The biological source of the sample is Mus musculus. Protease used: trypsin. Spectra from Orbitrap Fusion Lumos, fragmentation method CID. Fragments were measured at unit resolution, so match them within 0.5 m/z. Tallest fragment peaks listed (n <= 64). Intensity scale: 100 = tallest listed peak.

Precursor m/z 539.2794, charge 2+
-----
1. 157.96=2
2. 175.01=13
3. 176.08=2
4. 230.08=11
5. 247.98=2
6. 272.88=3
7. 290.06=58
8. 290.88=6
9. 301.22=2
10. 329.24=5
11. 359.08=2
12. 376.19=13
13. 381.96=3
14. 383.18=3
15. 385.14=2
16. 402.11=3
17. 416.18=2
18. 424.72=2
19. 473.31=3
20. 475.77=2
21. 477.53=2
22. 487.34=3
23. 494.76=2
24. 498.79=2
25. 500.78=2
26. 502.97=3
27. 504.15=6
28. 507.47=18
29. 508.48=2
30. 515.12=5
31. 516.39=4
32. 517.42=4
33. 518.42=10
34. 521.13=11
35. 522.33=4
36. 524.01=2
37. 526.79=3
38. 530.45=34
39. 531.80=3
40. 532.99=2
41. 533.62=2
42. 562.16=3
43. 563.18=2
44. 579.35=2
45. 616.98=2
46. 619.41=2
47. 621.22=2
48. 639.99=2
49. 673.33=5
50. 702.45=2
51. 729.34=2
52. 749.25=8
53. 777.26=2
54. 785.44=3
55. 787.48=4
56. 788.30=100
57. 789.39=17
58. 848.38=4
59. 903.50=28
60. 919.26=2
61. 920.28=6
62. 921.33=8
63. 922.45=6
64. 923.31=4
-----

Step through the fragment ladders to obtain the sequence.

The precursor is at m/z 539.2794, its charge is 2+, and its neutral mass is 1076.544 Da.

Stepping through the y ions from the C-terminus, beginning from water plus a proton (19.018):
y1 175.01: +155.99 = R
y2 290.06: +115.05 = D
y(n) 749.25: +459.19 = a gap of unknown composition
From the last y ion to the whole peptide (MH+): 328.30 = V with the terminal +229.16

b-ion series, N-terminus onward, starting at 1.007 (a proton):
b1 329.24: +328.23 = V with the terminal +229.16
b3 487.34: +158.10 = a gap consistent with A + S, or G + T
b4 673.33: +185.99 = W
b5 788.30: +114.97 = D
b6 903.50: +115.20 = D
From: last b ion; to: whole peptide (MH+ - H2O); difference: 156.04 = R

Result: (tmt)-V[158.10]WDDR, incomplete where a mass is shown.

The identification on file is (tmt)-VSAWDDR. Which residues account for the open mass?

SA weighs 158.069, for the gap of 158.10.
Peptide mass: 1076.545 Da (calculated).

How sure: near certain
Peak identities: 788.30 is b5, 290.06 is y2, 530.45 is prec-H2O++, 903.50 is b6, 789.39 is b5 isotope, 175.01 is y1, 749.25 is y6, 329.24 is b1, 673.33 is b4, 487.34 is b3